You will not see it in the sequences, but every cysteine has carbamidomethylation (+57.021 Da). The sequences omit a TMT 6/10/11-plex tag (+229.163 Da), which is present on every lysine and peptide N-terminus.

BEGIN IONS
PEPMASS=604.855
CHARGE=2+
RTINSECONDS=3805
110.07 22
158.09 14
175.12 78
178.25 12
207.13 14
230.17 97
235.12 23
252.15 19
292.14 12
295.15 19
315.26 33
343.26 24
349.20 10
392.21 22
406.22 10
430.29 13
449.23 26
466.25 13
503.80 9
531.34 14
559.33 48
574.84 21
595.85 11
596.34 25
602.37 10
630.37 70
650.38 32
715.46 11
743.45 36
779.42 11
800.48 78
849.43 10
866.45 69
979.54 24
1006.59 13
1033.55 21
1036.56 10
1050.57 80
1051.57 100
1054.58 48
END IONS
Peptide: ISEALGPHR
Est. probability: 99%
Close rivals: none close
Modified residues: only the fixed ones
Matched intensity: 69%
Bonds covered: 7 of 8
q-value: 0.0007
Precursor neutral mass: 1207.695 Da
Stretches of unproven order: P7-H8
Fragment ions: 230.17 is intact tag; 175.12 is y1; 800.48 is b6; 630.37 is b4; 866.45 is y8; 559.33 is b3; 743.45 is b5; 315.26 is a1; 650.38 is y6; 449.23 is y4-NH3; 596.34 is p-NH3^2+; 343.26 is b1; 235.12 is int PH; 110.07 is imm H; 392.21 is y3-NH3; 295.15 is y2-NH3; 531.34 is a3; 207.13 is int PH-CO; 158.09 is y1-NH3; 430.29 is b2; 466.25 is y4; 292.14 is int GPH; 595.85 is p-H2O^2+; 779.42 is y7; 715.46 is a5; 602.37 is a4; 849.43 is y8-NH3

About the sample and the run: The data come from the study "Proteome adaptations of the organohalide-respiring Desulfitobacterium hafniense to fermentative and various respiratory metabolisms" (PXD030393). Taxon: Desulfitobacterium hafniense DCB-2. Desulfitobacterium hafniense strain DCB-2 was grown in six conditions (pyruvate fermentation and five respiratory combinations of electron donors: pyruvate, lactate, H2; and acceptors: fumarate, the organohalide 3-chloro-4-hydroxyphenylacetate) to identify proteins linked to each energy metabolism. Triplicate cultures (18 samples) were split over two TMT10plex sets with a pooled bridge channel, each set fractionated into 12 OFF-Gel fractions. Conditions of this sample: strain: DCB-2; material: cells; extract: OFF-Gel peptide fraction; fraction: 10. Digestion protease: trypsin. Instrument: Orbitrap Fusion Lumos, HCD.